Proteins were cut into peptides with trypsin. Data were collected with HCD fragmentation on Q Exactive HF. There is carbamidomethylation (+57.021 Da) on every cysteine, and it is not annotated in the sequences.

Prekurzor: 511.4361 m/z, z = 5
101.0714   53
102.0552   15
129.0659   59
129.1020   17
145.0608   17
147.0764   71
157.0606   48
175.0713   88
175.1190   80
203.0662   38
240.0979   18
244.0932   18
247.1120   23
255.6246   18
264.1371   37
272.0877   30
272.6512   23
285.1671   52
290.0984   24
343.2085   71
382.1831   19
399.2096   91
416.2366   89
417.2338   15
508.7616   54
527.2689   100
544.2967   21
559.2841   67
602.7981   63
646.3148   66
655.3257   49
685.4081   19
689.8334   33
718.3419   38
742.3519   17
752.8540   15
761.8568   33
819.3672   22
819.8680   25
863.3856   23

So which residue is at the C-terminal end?
Arginine [R].

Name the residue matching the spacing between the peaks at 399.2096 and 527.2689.
The residue mass of glutamine (Q) is 128.0586, which matches the gap of 128.0593.

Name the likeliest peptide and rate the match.
RQNQQSSSDSGSSSTSEDERPKR
How sure: 99%

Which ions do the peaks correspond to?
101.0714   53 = Q immonium
102.0552   15 = E immonium
129.0659   59 = unassigned
129.1020   17 = unassigned
145.0608   17 = internal SG
147.0764   71 = internal SS-CO
157.0606   48 = internal SS-H2O
175.0713   88 = internal SS
175.1190   80 = y1
203.0662   38 = internal SD
240.0979   18 = unassigned
244.0932   18 = unassigned
247.1120   23 = unassigned
255.6246   18 = b4-NH3++
264.1371   37 = b4++
272.0877   30 = internal SSD-H2O
272.6512   23 = unassigned
285.1671   52 = b2
290.0984   24 = internal SSD
343.2085   71 = y5++
382.1831   19 = b3-NH3
399.2096   91 = b3
416.2366   89 = unassigned
417.2338   15 = unassigned
508.7616   54 = y8++
527.2689   100 = b4
544.2967   21 = unassigned
559.2841   67 = y9++
602.7981   63 = y10++
646.3148   66 = y11++
655.3257   49 = b5
685.4081   19 = y5
689.8334   33 = y12++
718.3419   38 = y13++
742.3519   17 = b6
752.8540   15 = y14-H2O++
761.8568   33 = y14++
819.3672   22 = y15++
819.8680   25 = y15++ 13C
863.3856   23 = unassigned

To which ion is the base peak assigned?
That's b4 at m/z 527.2689, in other words the first 4 residues (RQNQ), charge 1+.

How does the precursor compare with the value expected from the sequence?
The expected m/z is 511.4362, making the error -0.2 ppm.

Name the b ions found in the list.
b2, b3, b4, b5 and b6.

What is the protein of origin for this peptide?
Serine/arginine repetitive matrix protein 1 (Srrm1, Q52KI8), residues 485 to 507.